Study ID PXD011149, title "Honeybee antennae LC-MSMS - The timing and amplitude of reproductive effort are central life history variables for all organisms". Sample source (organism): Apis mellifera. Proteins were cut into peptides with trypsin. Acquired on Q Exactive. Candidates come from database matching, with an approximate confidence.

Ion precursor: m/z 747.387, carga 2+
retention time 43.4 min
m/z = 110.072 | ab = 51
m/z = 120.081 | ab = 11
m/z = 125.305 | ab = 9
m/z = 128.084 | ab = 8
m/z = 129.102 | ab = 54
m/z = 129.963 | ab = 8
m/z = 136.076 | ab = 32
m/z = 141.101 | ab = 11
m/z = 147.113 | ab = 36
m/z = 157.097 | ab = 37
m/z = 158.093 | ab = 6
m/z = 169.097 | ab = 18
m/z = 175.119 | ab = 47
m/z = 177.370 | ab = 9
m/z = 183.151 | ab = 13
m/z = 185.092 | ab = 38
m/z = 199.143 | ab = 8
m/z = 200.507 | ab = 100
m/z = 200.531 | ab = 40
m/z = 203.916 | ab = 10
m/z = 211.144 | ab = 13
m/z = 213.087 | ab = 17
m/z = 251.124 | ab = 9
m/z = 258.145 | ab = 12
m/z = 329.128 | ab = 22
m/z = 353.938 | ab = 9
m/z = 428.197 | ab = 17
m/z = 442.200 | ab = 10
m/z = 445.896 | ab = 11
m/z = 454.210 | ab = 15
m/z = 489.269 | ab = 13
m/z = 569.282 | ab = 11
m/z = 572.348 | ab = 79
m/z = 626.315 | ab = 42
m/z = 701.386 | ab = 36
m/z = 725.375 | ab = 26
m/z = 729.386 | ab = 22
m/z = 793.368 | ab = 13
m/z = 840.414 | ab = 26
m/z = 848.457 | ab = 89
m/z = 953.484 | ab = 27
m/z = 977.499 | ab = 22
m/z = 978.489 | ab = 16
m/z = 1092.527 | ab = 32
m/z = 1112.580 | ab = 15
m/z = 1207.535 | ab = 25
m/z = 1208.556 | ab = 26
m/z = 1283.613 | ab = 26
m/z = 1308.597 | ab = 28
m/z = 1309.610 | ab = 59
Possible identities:
1. LPAC(cam)VIDVGTGYTK - 0.99
Calculated mass: 1492.7596 Da; Matched intensity: 23%; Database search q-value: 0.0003; Protein match: Actin-related protein 3 (410115, A0A7M7TF48); Protein positions: 5-18; Residues the ladder does not order: L1-P2, A3-V5, T10-T13
Marked peaks: 147.113 is y1+ +K, 569.282 is y5+, 626.315 is y6+ +G, 725.375 is y7+ +V, 840.414 is y8+ +D, 953.484 is y9+ +I, 1283.613 is y12+ +AC(cam)V, 211.144 is b2+ +LP, 129.102 is y1-H2O+, 183.151 is a2+, 136.076 is Imm-Y
Further peaks fit a co-eluting peptide: SPTDDEFEGVLQR (2+), giving 175.119 is y1+, 185.092 is b2+, 572.348 is y5+, 701.386 is y6+, 848.457 is y7+, 977.499 is y8+, 1092.527 is y9+, 1308.597 is y11+